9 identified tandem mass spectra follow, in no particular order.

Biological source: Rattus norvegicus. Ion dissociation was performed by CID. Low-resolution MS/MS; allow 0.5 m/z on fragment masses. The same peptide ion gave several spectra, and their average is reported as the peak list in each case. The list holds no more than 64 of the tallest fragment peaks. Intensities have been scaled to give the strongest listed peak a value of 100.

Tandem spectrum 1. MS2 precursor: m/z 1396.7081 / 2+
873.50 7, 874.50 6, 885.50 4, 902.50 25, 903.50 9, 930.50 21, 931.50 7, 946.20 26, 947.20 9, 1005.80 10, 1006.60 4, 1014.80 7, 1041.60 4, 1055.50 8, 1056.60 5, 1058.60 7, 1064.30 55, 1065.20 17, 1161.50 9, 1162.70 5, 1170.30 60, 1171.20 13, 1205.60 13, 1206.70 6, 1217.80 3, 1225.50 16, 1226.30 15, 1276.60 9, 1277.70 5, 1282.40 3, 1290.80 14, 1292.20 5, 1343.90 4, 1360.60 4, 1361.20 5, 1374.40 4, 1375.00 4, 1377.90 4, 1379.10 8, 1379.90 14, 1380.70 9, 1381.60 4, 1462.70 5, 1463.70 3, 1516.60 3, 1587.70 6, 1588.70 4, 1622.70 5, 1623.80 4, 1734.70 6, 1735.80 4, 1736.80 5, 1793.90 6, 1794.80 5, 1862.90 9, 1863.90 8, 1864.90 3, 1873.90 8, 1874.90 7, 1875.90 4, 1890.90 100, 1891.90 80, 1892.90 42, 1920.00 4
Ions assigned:
873.50: y8
930.50: y9 +G
1058.60: y10 +Q
1205.60: y11 +F
1276.60: y12 +A
1462.70: y13 +W
1622.70: y14 +C(cam)
1736.80: y15 +N
1793.90: y16 +G
1890.90: y17 +P
946.20: y17²⁺
1064.30: y19²⁺ +VH
1170.30: y21²⁺ +PD
1290.80: y23²⁺ +LQ
902.50: b8
1056.60: b10 +PG
1516.60: b13 +NC(cam)W
1587.70: b14 +A
1734.70: b15 +F
1862.90: b16 +Q
1920.00: b17 +G
1041.60: y10-NH3
1873.90: y17-NH3
885.50: b8-NH3
903.50: b8 M+1
931.50: y9 M+1
1206.70: y11 M+1
1277.70: y12 M+1
1463.70: y13 M+1
1588.70: b14 M+1
1623.80: y14 M+1
1735.80: b15 M+1
1794.80: y16 M+1
1863.90: b16 M+1
1874.90: y17-NH3 M+1
1891.90: y17 M+1
Suggested sequence: VILQPDVHPGNC(cam)WAFQGPQGFAVVR
Confidence in the match: near certain
Lower-ranked matches: -
Mods: carbamidomethylation on C12
Monoisotopic mass: 2791.4017 Da

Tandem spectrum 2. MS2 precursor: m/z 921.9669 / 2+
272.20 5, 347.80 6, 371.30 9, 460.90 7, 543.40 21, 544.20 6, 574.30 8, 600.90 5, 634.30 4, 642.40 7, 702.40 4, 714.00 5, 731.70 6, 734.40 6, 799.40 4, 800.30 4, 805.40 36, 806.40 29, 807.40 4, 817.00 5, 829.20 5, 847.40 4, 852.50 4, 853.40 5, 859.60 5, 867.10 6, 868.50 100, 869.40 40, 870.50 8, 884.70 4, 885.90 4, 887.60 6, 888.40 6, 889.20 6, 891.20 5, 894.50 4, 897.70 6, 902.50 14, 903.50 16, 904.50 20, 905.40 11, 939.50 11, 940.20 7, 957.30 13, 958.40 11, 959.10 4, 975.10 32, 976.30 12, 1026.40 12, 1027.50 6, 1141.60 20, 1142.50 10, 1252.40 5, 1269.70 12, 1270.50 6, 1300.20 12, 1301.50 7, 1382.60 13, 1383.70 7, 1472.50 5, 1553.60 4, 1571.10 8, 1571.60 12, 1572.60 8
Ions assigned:
272.20: y2 +PR
371.30: y3 +V
543.40: y5 +GD
642.40: y6 +V
868.50: y8 +PE
939.50: y9 +A
1026.40: y10 +S
1141.60: y11 +D
1269.70: y12 +Q
1382.60: y13 +L
805.40: y15²⁺ +II
574.30: b5
702.40: b6 +Q
904.50: b8 +DS
1571.60: b15
799.40: b7-H2O
887.60: b8-NH3
957.30: b9-H2O
869.40: y8 M+1
905.40: b8 M+1
1027.50: y10 M+1
1142.50: y11 M+1
1270.50: y12 M+1
1383.70: y13 M+1
1572.60: b15 M+1
Suggested sequence: SM(ox)IILQDSAPEVGDVPR
Confidence in the match: near certain
Lower-ranked matches: -
Mods: oxidation on M2
Monoisotopic mass: 1841.9193 Da

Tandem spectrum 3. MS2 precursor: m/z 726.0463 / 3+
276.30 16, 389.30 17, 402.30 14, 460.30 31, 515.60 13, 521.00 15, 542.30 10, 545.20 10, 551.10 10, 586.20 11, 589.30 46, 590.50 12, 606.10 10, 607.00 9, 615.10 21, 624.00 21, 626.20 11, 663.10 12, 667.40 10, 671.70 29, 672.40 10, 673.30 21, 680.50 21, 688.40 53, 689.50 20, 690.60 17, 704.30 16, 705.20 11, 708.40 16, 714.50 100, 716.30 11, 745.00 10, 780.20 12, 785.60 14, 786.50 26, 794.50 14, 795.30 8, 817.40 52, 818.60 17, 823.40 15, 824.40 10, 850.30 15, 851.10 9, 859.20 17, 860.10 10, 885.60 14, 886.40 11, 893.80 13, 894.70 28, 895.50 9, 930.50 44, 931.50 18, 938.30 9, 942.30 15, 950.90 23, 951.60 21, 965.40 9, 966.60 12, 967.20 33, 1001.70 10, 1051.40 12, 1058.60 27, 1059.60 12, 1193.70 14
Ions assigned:
276.30: y2 +TR
389.30: y3 +L
460.30: y4 +A
589.30: y5 +E
688.40: y6 +V
817.40: y7 +E
930.50: y8 +L
1058.60: y9 +Q
967.20: y17²⁺
624.00: b11²⁺
680.50: b12²⁺ +L
745.00: b13²⁺ +E
794.50: b14²⁺ +V
859.20: b15²⁺ +E
894.70: b16²⁺ +A
950.90: b17²⁺ +L
1001.70: b18²⁺ +T
545.20: b5-H2O
673.30: b6-H2O
785.60: b14-H2O²⁺
689.50: y6 M+1
818.60: y7 M+1
931.50: y8 M+1
1059.60: y9 M+1
Suggested sequence: QDFGDKINSLQLEVEALTR
Confidence in the match: near certain
Lower-ranked matches: -
Mods: none
Monoisotopic mass: 2175.1172 Da

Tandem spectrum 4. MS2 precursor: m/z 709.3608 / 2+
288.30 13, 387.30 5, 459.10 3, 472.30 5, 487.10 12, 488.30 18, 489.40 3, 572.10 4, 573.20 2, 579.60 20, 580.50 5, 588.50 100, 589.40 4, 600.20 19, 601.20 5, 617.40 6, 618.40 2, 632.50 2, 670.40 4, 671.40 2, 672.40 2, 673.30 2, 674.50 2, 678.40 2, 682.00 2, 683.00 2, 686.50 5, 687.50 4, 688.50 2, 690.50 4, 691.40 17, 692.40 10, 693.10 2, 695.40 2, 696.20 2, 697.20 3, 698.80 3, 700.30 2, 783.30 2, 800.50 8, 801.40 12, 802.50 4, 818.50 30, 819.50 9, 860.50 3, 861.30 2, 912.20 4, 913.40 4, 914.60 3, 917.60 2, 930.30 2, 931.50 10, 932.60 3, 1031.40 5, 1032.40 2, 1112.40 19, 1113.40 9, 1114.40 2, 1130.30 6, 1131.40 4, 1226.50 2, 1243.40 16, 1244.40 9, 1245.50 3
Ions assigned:
288.30: y2 +LR
387.30: y3 +V
488.30: y4 +T
617.40: y5 +E
818.50: y7 +NS
931.50: y8 +L
588.50: y10²⁺ +PF
487.10: b4
600.20: b5 +L
801.40: b7 +NS
930.30: b8 +E
1031.40: b9 +T
1243.40: b11 +VL
800.50: y7-H2O
579.60: y10-H2O²⁺
696.20: b6-H2O
697.20: b6-NH3
1112.40: b10-H2O
459.10: a4
700.30: prec-H2O²⁺
489.40: y4 M+1
601.20: b5 M+1
618.40: y5 M+1
802.50: b7 M+1
819.50: y7 M+1
932.60: y8 M+1
1032.40: b9 M+1
1113.40: b10-H2O M+1
1244.40: b11 M+1
Suggested sequence: Q(pyro)MPFLNSETVLR
Confidence in the match: near certain
Lower-ranked matches: -
Mods: cyclisation to pyroglutamate on Q1
Monoisotopic mass: 1416.7071 Da

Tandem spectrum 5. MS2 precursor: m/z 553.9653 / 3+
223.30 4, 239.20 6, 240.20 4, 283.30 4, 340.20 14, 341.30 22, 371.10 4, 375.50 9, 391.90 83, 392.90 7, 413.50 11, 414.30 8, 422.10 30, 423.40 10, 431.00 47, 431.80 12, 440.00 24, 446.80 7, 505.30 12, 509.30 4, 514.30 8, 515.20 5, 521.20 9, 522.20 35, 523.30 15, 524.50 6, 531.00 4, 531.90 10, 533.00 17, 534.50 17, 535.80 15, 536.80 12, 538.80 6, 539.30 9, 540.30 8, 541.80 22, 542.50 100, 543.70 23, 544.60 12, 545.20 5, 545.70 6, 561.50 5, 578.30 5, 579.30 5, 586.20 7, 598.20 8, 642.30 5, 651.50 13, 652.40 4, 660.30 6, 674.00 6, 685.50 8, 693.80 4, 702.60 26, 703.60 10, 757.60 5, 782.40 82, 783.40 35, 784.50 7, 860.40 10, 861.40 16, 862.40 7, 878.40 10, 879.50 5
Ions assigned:
341.30: y3 +PPK
685.50: y7
782.40: y8 +P
391.90: y8²⁺
533.00: y11²⁺ +PGQ
561.50: y12²⁺ +G
674.00: y14²⁺ +PQ
702.60: y15²⁺ +G
539.30: b5
878.40: b9
440.00: b9²⁺
531.90: b11²⁺ +PS
239.20: b2-H2O
578.30: b6-H2O
579.30: b6-NH3
431.00: b9-H2O²⁺
651.50: b14-H2O²⁺
783.40: y8 M+1
879.50: b9 M+1
Suggested sequence: QKGPQGPGQPSGSLPPK
Confidence in the match: near certain
Lower-ranked matches: -
Mods: none
Monoisotopic mass: 1658.8740 Da

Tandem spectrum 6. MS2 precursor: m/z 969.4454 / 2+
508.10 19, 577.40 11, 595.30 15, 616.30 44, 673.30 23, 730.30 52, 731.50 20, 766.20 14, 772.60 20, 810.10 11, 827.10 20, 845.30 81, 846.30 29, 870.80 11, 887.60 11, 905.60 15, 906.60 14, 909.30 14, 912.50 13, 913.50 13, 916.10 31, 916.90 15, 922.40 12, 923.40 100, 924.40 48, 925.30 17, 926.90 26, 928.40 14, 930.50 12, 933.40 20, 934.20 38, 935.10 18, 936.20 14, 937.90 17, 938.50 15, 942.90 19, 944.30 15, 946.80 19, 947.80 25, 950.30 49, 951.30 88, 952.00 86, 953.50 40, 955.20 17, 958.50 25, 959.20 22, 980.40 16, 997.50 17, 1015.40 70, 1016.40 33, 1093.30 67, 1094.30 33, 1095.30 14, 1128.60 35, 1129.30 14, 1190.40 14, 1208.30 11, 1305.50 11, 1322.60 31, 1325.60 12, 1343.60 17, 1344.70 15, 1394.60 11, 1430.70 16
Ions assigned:
616.30: y6
673.30: y7 +G
730.30: y8 +G
845.30: y9 +D
958.50: y10 +L
1015.40: y11 +G
1128.60: y12 +L
1343.60: y14 +SQ
1430.70: y15 +S
772.60: y16²⁺ +L
595.30: b6
923.40: b9 +SQL
980.40: b10 +G
1322.60: b14
1325.60: y14-H2O
1305.50: b14-NH3
508.10: b5 or y11²⁺
846.30: y9 M+1
924.40: b9 M+1
1016.40: y11 M+1
1344.70: y14 M+1
Suggested sequence: Q(pyro)GPELSSQLGLDGGPGDGDR
Confidence in the match: near certain
Lower-ranked matches: -
Mods: cyclisation to pyroglutamate on Q1
Monoisotopic mass: 1936.8763 Da

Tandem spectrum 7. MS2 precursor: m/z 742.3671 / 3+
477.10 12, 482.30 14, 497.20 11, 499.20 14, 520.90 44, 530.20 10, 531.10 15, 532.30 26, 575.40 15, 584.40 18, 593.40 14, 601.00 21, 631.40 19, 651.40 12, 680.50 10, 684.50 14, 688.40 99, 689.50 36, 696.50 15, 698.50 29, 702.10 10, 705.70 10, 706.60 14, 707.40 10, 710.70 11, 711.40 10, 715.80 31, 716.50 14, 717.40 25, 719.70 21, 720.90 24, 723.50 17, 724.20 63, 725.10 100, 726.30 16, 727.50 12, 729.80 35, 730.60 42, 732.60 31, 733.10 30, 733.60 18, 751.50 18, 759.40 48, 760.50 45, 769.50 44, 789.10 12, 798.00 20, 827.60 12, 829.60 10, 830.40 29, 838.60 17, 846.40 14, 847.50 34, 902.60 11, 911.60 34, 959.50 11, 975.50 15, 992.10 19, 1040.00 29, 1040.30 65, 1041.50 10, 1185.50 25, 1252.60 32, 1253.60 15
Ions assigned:
532.30: y4
631.40: y5 +V
688.40: y6 +G
759.40: y7 +A
830.40: y8 +A
520.90: y10²⁺ +PL
601.00: y11²⁺ +C(cam)
651.40: y12²⁺ +T
702.10: y13²⁺ +T
1185.50: b11
593.40: b11²⁺
698.50: b13²⁺ +PL
769.50: b15²⁺ +AA
798.00: b16²⁺ +G
847.50: b17²⁺ +V
911.60: b18²⁺ +Q
975.50: b19²⁺ +Q
1040.30: b20²⁺ +E
584.40: b11-H2O²⁺
838.60: b17-H2O²⁺
902.60: b18-H2O²⁺
689.50: y6 M+1
Suggested sequence: VSGDHVDLTTC(cam)PLAAGVQQEK
Confidence in the match: near certain
Lower-ranked matches: -
Mods: carbamidomethylation on C11
Monoisotopic mass: 2224.0794 Da

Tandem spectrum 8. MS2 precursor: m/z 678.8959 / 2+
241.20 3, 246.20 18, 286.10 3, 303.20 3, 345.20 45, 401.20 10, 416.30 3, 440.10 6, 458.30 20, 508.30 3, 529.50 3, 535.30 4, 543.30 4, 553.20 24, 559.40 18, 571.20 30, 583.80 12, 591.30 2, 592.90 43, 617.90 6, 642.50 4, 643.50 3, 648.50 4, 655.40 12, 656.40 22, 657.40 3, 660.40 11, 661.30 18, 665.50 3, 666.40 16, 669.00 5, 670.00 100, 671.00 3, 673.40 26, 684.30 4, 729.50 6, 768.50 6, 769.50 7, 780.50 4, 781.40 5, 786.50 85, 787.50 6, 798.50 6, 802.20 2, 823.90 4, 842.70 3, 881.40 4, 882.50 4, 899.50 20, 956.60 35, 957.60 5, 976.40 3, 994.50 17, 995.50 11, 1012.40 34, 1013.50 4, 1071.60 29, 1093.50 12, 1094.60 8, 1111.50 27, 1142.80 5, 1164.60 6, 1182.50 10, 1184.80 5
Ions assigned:
246.20: y2 +AR
345.20: y3 +V
559.40: y5 +TL
673.40: y6 +N
786.50: y7 +L
956.60: y9 +GL
1071.60: y10 +D
1184.80: y11 +L
592.90: y11²⁺
286.10: b3 +TAL
401.20: b4 +D
571.20: b6 +GL
684.30: b7 +L
798.50: b8 +N
1012.40: b10 +TL
1111.50: b11 +V
1182.50: b12 +A
655.40: y6-H2O
768.50: y7-H2O
769.50: y7-NH3
583.80: y11-H2O²⁺
553.20: b6-H2O
666.40: b7-H2O
780.50: b8-H2O
781.40: b8-NH3
994.50: b10-H2O
1093.50: b11-H2O
1164.60: b12-H2O
543.30: a6
458.30: y4 or b5
656.40: y6-NH3 or a7
899.50: b9 or y8
670.00: prec-H2O²⁺
787.50: y7 M+1
957.60: y9 M+1
1013.50: b10 M+1
Suggested sequence: TALDGLLNTLVAR
Confidence in the match: near certain
Lower-ranked matches: -
Mods: none
Monoisotopic mass: 1355.7773 Da

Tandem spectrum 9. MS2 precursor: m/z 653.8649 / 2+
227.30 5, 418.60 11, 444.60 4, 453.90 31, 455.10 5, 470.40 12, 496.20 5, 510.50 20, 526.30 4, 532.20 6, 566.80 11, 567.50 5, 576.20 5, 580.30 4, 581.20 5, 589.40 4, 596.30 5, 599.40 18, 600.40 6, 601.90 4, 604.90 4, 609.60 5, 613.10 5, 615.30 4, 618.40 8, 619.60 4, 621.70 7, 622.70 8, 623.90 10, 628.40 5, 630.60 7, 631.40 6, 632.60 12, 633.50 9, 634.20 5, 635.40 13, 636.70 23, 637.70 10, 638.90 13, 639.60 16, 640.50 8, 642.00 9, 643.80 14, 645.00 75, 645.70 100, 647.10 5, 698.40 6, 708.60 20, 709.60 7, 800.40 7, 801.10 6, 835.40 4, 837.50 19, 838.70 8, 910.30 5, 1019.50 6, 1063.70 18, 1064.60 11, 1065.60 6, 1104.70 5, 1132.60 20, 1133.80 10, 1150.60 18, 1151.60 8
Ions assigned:
609.60: y5
708.60: y6 +V
837.50: y7 +E
1063.70: y9 +PE
1150.60: y10 +S
470.40: b4
599.40: b5 +E
698.40: b6 +V
835.40: b7 +H
418.60: b7²⁺
453.90: b8²⁺ +A
1019.50: b9 +L
510.50: b9²⁺
1132.60: b10 +L
227.30: b2-NH3
1104.70: a10
645.00: prec-H2O²⁺
600.40: b5 M+1
709.60: y6 M+1
1064.60: y9 M+1
1151.60: y10 M+1
Suggested sequence: RSPEEVHALLR
Confidence in the match: near certain
Lower-ranked matches: -
Mods: none
Monoisotopic mass: 1305.7153 Da